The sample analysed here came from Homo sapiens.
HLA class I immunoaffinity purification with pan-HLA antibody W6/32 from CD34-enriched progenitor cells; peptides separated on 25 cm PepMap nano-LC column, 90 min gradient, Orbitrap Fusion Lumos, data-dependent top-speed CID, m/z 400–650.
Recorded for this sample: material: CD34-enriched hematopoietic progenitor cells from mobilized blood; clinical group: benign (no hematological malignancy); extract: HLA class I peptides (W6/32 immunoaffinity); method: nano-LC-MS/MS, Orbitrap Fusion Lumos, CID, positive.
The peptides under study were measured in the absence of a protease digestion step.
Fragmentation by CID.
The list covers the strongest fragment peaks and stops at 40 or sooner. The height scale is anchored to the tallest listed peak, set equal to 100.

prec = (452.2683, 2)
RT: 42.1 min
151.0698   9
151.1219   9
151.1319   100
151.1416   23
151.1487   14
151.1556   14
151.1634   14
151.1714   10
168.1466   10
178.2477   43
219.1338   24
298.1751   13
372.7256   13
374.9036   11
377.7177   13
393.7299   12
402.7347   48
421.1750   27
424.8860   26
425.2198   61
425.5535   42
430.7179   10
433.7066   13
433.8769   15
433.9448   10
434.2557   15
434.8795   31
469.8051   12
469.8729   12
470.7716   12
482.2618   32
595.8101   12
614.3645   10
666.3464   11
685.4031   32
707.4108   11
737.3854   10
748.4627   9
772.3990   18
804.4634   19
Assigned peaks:
219.1338  y_2
707.4108  y_7
804.4634  y_8
402.7347  y_8++
614.3645  b_6
685.4031  b_7
393.7299  y_8-H2O++
377.7177  b_8-H2O++
Likeliest peptide: VPKAFAASL - firm, 99%
Formula: C43H70N10O11
Theoretical neutral mass: 902.5226 Da
Precursor mass error: -0.6 ppm
Share of listed intensity explained: 20%
Stretches of unproven order: K3-A6, S8-L9